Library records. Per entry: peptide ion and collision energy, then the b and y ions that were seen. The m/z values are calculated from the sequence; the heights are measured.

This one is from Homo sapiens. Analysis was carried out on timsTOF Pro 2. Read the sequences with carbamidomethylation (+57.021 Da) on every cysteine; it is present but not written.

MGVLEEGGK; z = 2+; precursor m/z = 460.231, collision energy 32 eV
{204.134, 100} (y2+)
{261.156, 41} (y3+)
{390.198, 12} (y4+)
{519.241, 17} (y5+)
{632.325, 52} (y6+)
{731.393, 46} (y7+)
{788.415, 69} (y8+)

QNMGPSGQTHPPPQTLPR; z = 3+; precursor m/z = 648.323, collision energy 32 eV
{374.149, 52} (b3+)
{453.264, 100} (y8++)
{486.303, 38} (y4+)
{521.793, 53} (y9++)
{528.224, 18} (b5+)
{614.362, 45} (y5+)
{664.857, 45} (y12++)
{665.304, 46} (b13++)
{708.373, 66} (y13++)
{711.415, 70} (y6+)
{756.900, 55} (y14++)
{785.410, 52} (y15++)
{808.468, 56} (y7+)
{836.399, 18} (b16++)
{850.930, 7} (y16++)
{905.520, 26} (y8+)
{907.952, 27} (y17++)
{1042.579, 41} (y9+)

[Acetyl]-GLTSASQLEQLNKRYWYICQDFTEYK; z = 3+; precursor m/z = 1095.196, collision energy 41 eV
{401.203, 72} (b4+)
{472.240, 74} (b5+)
{687.331, 69} (b7+)
{802.362, 100} (y6+)
{1057.494, 77} (y15++)
{1299.126, 80} (b21++)
{1299.128, 59} (y19++)
{1363.158, 48} (y20++)
{1406.674, 52} (y21++)
{1442.192, 70} (y22++)

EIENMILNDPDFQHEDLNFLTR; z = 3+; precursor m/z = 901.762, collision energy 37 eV
{372.177, 36} (b3+)
{486.219, 38} (b4+)
{536.319, 40} (y4+)
{617.260, 41} (b5+)
{710.354, 42} (y11++)
{730.344, 54} (b6+)
{763.446, 32} (y6+)
{816.394, 79} (y13++)
{843.428, 6} (b7+)
{873.908, 17} (y14++)
{878.473, 41} (y7+)
{930.929, 100} (y15++)
{987.471, 96} (y16++)
{1007.516, 15} (y8+)
{1044.013, 35} (y17++)
{1109.533, 28} (y18++)
{1144.575, 32} (y9+)
{1166.555, 38} (y19++)
{1231.076, 19} (y20++)
{1287.618, 27} (y21++)

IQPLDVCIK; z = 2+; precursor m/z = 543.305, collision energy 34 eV
{242.150, 34} (b2+)
{260.197, 56} (y2+)
{519.296, 55} (y4+)
{634.323, 57} (y5+)
{747.407, 35} (y6+)
{844.460, 100} (y7+)

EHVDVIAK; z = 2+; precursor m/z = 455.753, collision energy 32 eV
{267.109, 100} (b2+)
{331.234, 59} (y3+)
{366.177, 38} (b3+)
{430.302, 18} (y4+)
{481.204, 59} (b4+)
{545.329, 16} (y5+)
{580.273, 70} (b5+)
{644.398, 58} (y6+)
{764.394, 51} (b7+)

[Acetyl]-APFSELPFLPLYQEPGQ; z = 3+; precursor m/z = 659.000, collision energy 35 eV
{931.456, 82} (b8+)
{1044.536, 92} (y9+)
{1044.540, 100} (b9+)

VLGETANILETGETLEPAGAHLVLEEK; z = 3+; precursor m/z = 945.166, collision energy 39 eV
{213.160, 99} (b2+)
{270.181, 34} (b3+)
{276.155, 44} (y2+)
{399.224, 64} (b4+)
{498.280, 73} (y9++)
{500.271, 37} (b5+)
{518.282, 33} (y4+)
{571.309, 29} (b6+)
{582.325, 68} (y11++)
{617.350, 68} (y5+)
{646.846, 61} (y12++)
{685.352, 37} (b7+)
{730.435, 18} (y6+)
{798.436, 29} (b8+)
{846.944, 32} (y16++)
{867.493, 41} (y7+)
{897.468, 41} (y17++)
{911.520, 72} (b9+)
{961.989, 94} (y18++)
{995.552, 31} (y9+)
{1018.531, 33} (y19++)
{1075.073, 100} (y20++)
{1132.094, 43} (y21++)
{1141.610, 22} (b11+)
{1163.642, 38} (y11+)
{1167.613, 33} (y22++)
{1218.137, 35} (y23++)
{1282.658, 27} (y24++)
{1292.684, 21} (y12+)
{1311.169, 31} (y25++)
{1327.674, 13} (b13+)

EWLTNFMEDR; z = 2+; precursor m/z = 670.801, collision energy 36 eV
{290.146, 45} (y2+)
{316.129, 16} (b2+)
{419.188, 39} (y3+)
{429.213, 23} (b3+)
{530.261, 5} (b4+)
{550.229, 96} (y4+)
{644.304, 9} (b5+)
{697.297, 75} (y5+)
{811.340, 52} (y6+)
{912.388, 88} (y7+)
{922.413, 11} (b7+)
{1025.472, 100} (y8+)
{1211.551, 10} (y9+)

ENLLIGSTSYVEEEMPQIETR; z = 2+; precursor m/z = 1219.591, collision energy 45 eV
{470.261, 61} (b4+)
{518.293, 100} (y4+)
{583.345, 39} (b5+)
{727.398, 16} (b7+)
{743.405, 25} (y6+)
{1360.641, 51} (y11+)

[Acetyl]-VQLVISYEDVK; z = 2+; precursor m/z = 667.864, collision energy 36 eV
{270.145, 75} (b2+)
{383.229, 72} (b3+)
{482.297, 48} (b4+)
{653.314, 88} (y5+)
{853.430, 100} (y7+)
{952.499, 98} (y8+)
{1065.583, 46} (y9+)

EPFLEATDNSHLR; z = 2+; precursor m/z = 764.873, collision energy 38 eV
{288.203, 86} (y2+)
{425.262, 71} (y3+)
{487.255, 100} (b4+)
{626.337, 88} (y5+)
{687.335, 56} (b6+)
{741.364, 88} (y6+)
{788.383, 34} (b7+)
{842.411, 22} (y7+)
{913.449, 11} (y8+)
{1042.491, 68} (y9+)
{1155.575, 24} (y10+)
{1302.644, 56} (y11+)